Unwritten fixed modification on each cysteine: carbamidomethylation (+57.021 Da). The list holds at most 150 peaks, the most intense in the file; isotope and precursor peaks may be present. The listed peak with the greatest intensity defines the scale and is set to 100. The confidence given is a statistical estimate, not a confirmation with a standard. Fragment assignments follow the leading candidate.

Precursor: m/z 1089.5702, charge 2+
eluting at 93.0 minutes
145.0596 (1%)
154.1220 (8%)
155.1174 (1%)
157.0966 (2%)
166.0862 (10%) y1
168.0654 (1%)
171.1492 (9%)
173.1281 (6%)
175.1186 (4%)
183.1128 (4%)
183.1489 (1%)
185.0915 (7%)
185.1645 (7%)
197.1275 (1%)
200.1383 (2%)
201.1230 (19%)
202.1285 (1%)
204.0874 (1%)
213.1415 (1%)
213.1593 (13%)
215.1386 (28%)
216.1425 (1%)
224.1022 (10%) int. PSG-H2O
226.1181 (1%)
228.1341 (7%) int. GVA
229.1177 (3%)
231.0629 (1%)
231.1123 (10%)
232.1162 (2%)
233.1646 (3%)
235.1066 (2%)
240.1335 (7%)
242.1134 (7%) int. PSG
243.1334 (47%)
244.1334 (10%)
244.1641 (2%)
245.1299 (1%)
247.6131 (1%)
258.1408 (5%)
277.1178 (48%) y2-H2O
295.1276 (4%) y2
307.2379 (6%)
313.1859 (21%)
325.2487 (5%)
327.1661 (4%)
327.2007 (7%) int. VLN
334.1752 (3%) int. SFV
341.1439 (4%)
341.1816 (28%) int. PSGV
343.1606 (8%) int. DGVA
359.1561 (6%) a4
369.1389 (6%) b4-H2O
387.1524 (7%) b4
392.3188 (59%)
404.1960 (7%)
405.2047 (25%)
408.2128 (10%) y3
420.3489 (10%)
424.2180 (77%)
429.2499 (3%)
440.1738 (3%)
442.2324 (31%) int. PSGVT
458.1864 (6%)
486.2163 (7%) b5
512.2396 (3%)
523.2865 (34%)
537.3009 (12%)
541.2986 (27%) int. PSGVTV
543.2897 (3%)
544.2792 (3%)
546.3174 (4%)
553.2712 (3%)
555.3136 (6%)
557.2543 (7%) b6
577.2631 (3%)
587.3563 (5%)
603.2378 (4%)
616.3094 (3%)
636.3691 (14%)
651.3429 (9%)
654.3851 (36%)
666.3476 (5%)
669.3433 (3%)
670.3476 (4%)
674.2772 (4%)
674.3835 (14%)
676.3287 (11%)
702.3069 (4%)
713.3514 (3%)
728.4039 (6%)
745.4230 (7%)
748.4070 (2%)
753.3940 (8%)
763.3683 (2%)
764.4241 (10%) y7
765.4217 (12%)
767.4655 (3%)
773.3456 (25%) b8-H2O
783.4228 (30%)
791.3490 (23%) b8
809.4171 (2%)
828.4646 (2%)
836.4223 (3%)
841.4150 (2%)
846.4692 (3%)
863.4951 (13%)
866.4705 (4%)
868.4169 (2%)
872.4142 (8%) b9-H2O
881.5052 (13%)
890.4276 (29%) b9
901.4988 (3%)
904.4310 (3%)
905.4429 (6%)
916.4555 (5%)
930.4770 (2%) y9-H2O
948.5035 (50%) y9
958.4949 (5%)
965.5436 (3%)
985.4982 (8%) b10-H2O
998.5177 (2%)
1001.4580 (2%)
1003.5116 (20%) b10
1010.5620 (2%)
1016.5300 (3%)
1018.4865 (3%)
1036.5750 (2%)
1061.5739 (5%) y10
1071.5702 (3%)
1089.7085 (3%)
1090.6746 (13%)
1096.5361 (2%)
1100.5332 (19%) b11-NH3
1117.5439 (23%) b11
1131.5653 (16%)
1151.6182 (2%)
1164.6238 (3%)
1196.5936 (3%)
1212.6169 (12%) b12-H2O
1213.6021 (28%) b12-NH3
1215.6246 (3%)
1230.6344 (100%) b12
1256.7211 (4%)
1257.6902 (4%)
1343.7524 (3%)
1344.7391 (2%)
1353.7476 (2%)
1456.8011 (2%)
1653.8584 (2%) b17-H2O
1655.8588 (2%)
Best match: VDDGVASFVLNLPSGVTVLEF
Reliability: high, 99%
PTMs: none; Chemical formula: C100H156N22O32; Error: +0.1 ppm; Explained intensity: 41%; Bond coverage: 12 of 20; Precursor neutral mass: 2177.126 Da; Residues the ladder does not order: V1-G4, S7-F8, P13-S14, G15-V18

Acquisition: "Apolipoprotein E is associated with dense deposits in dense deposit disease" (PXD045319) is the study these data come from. Species sampled: Homo sapiens. The sample: material: laser-microdissected glomeruli (FFPE kidney biopsy); clinical group: dense deposit disease. The digesting enzyme was trypsin.